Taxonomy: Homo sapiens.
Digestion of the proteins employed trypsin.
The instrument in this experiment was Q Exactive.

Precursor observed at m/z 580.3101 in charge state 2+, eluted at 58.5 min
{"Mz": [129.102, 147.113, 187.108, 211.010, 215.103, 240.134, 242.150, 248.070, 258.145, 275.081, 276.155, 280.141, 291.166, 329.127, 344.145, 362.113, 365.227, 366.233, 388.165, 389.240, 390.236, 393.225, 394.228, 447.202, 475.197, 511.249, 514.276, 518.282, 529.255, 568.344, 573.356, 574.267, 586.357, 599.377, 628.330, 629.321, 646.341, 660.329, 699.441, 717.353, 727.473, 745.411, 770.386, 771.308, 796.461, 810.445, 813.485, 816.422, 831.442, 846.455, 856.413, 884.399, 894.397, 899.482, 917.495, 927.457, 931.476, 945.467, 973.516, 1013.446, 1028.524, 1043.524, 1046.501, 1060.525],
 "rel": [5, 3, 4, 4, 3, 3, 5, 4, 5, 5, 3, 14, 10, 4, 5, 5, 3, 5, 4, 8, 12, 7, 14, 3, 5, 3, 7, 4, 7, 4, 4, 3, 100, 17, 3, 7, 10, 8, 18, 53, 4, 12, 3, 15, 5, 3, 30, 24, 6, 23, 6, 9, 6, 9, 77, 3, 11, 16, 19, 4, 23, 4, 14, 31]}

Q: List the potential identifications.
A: VSC(+57.02)NIPVVSGK (0.99)

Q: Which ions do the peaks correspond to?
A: 129.102: y1-H2O, 147.113: y1, 187.108: b2, 291.166: y3, 329.127: b3-H2O, 362.113: internal SC(+57.02)N, 388.165: internal C(+57.02)NI, 390.236: y4, 475.197: internal SC(+57.02)NI, 568.344: y6-H2O, 574.267: b5, 586.357: y6, 699.441: y7, 770.386: b7, 796.461: y8-NH3, 813.485: y8, 973.516: y9, 1043.524: y10-NH3